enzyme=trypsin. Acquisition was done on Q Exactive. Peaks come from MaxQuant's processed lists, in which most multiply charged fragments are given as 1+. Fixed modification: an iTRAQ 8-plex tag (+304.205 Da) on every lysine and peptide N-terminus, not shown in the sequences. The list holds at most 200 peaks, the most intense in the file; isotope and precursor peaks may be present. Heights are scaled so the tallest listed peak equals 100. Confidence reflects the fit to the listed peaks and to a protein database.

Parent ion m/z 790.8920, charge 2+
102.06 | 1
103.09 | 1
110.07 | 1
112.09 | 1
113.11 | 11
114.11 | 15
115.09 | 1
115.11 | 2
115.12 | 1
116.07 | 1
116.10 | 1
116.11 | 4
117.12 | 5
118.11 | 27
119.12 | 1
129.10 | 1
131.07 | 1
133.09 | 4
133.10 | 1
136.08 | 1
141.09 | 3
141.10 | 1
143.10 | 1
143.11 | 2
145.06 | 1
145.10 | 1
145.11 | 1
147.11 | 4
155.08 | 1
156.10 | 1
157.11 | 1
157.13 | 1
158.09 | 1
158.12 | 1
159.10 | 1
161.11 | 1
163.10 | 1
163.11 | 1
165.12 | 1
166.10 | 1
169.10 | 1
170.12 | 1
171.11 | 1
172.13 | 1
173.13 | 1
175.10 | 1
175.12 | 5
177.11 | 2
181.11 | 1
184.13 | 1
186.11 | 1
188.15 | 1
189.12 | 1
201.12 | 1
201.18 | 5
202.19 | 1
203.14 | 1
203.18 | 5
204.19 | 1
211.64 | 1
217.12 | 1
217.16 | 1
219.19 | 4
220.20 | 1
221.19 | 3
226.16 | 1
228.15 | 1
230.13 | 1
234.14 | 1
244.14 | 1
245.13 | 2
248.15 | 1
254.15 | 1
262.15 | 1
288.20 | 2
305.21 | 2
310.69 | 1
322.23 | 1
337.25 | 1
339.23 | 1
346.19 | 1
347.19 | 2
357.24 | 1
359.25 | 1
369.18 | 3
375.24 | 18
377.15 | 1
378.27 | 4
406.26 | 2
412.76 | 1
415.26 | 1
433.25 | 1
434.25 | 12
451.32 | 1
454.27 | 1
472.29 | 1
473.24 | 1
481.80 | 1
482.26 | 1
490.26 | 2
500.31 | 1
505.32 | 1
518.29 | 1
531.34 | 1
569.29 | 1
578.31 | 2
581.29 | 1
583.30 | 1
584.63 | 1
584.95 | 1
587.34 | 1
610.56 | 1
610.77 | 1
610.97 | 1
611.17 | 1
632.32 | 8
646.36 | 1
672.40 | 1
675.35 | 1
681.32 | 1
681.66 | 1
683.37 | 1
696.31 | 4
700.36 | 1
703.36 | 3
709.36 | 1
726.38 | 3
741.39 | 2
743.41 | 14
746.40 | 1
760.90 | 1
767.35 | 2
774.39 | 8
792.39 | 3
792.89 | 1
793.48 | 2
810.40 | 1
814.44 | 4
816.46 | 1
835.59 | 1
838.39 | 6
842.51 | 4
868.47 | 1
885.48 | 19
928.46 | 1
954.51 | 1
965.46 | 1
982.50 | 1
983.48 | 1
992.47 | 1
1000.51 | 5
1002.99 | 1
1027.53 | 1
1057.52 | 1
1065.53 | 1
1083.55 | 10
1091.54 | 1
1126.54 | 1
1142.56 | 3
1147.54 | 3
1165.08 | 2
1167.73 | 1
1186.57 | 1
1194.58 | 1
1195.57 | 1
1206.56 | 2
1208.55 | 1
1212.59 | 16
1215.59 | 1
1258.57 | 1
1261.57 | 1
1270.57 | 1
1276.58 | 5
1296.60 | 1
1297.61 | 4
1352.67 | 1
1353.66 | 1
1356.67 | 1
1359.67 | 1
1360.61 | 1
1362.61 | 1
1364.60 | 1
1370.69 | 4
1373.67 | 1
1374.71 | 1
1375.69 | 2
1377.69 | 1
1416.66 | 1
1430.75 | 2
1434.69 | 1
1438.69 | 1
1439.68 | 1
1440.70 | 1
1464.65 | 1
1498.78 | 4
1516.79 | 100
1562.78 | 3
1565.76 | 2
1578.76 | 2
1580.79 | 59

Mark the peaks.
175.12	y1
262.15	y2
375.24	y3
490.26	y4
646.36	y6
743.41	y7
814.44	y8
885.48	y9
1000.51	y10
1147.54	y11
434.25	b1
581.29	b2
696.31	b3
767.35	b4
838.39	b5
992.47	b7
1091.54	b8
1206.56	b9
157.11	y1-H2O
158.09	y1-NH3
244.14	y2-H2O
245.13	y2-NH3
473.24	y4-NH3
726.38	y7-NH3
982.50	y10-H2O
983.48	y10-NH3
1083.55	y11-CH4SO
632.32	b3-CH4SO
703.36	b4-CH4SO
774.39	b5-CH4SO
928.46	b7-CH4SO
1142.56	b9-CH4SO
406.26	a1
810.40	a5
1580.79	precursor
254.15	internal PGV
369.18	internal PGVD
482.26	internal PGVDL
569.29	internal PGVDLS
102.06	imm E
112.09	imm R-NH3
305.21	cleaved tag
113.11	reporter ion
114.11	reporter ion
115.11	reporter ion
115.12	reporter ion
116.11	reporter ion
117.12	reporter ion
118.11	reporter ion
119.12	reporter ion

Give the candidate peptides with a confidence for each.
EM(+15.99)DAAPGVDLSR [99%]

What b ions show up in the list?
b1, b2, b3, b4, b5, b7, b8 and b9.

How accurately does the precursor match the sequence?
The theoretical m/z is 790.8982, which gives an error of -7.9 ppm.